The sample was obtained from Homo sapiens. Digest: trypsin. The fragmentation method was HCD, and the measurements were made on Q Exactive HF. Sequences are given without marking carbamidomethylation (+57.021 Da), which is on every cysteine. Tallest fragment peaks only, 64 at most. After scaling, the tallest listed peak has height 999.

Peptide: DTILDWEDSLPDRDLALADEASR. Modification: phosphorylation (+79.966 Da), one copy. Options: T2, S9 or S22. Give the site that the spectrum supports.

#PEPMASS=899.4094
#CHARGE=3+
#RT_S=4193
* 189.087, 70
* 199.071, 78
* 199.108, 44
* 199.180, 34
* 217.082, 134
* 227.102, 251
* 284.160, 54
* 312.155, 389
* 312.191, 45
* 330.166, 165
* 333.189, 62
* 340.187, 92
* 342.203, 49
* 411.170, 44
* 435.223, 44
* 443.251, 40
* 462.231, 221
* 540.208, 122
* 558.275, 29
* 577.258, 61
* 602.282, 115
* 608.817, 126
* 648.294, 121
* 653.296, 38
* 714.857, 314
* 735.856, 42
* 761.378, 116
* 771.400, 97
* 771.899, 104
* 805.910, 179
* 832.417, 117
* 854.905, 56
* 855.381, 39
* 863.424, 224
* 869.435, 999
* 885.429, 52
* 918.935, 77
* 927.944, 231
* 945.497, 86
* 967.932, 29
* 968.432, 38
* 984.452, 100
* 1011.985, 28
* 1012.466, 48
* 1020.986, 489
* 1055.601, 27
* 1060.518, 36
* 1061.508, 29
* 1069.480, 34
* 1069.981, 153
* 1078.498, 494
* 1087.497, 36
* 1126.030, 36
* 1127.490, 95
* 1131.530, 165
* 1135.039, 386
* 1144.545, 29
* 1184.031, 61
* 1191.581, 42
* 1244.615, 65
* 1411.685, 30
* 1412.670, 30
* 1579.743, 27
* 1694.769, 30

It sits on S9: DTILDWEDS(ph)LPDRDLALADEASR. Ion(s) b2 at 217.082, b3 at 330.166 and y18^2+ at 1069.981: match for S9, no match for T2. Supporting ion data: y4 at 462.231, y11^2+ at 608.817 and y13^2+ at 714.857. Fit: S9, not S22.

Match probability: 0.99
Assigned peaks: 333.189 -> y3, 462.231 -> y4, 577.258 -> y5, 648.294 -> y6, 761.378 -> y7, 832.417 -> y8, 945.497 -> y9, 1060.518 -> y10, 608.817 -> y11^2+, 714.857 -> y13^2+, 771.400 -> y14^2+, 854.905 -> y15^2+, 1069.981 -> y18^2+, 1127.490 -> y19^2+, 1184.031 -> y20^2+, 217.082 -> b2, 330.166 -> b3, 443.251 -> b4, 558.275 -> b5, 968.432 -> b16^2+, 1411.685 -> y13-NH3, 805.910 -> y15-H3PO4^2+, 863.424 -> y16-H3PO4^2+, 927.944 -> y17-H3PO4^2+, 967.932 -> y17-H2O^2+, 1020.986 -> y18-H3PO4^2+, 1078.498 -> y19-H3PO4^2+, 1135.039 -> y20-H3PO4^2+, 1191.581 -> y21-H3PO4^2+, 199.071 -> b2-H2O, 312.155 -> b3-H2O, 855.381 -> b7-H2O, 189.087 -> a2, 342.203 -> int ILD, 771.899 -> y14^2+ iso1